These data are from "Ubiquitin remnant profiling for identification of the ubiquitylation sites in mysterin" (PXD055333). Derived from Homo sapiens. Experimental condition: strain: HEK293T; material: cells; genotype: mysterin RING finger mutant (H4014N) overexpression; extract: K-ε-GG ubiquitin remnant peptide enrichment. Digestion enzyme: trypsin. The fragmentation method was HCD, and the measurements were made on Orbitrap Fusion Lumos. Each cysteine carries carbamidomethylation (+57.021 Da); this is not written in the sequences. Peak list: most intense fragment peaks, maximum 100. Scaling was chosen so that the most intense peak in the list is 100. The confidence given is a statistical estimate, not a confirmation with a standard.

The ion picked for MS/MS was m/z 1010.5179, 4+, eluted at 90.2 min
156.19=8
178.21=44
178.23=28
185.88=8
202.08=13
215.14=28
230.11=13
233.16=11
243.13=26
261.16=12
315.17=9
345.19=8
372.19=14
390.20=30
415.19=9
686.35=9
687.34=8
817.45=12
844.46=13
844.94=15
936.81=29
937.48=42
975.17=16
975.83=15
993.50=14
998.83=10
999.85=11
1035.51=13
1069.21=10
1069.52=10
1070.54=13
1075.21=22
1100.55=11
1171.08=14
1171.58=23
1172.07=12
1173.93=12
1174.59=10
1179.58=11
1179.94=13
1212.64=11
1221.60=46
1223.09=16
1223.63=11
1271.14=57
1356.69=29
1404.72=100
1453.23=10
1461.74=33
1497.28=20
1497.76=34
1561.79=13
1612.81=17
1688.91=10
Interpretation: EIFISNITQANPGIVTCLENHPHK(+114.04)LETGQFLTFR (confidence 90%)
Mods: a diglycine remnant of ubiquitin on K24
Calculated mass: 4038.0422 Da
Mass error: +0.1 ppm
Matched intensity: 49%
Protein's organism: Homo sapiens
Residues the ladder does not order: E1-I2, I4-I7, T8-A10, P12-I14, C17-H21, P22-R34
Ion assignments: int(SN) = 202.08 | a2 = 215.14 | int(TQ) = 230.11 | int(IF-CO) = 233.16 | b2 = 243.13 | int(IF) = 261.16 | b3-H2O = 372.19 | b3 = 390.20 | int(TQAN) = 415.19 | b6-H2O = 686.35 | b6-NH3 = 687.34 | b7 = 817.45 | y13++ = 844.46 | y23+++ = 936.81 | y18++ = 1171.08 | y18++ isotope = 1171.58 | y19++ = 1221.60 | y20++ = 1271.14 | y23++ = 1404.72 | y24-NH3++ = 1453.23 | y24++ = 1461.74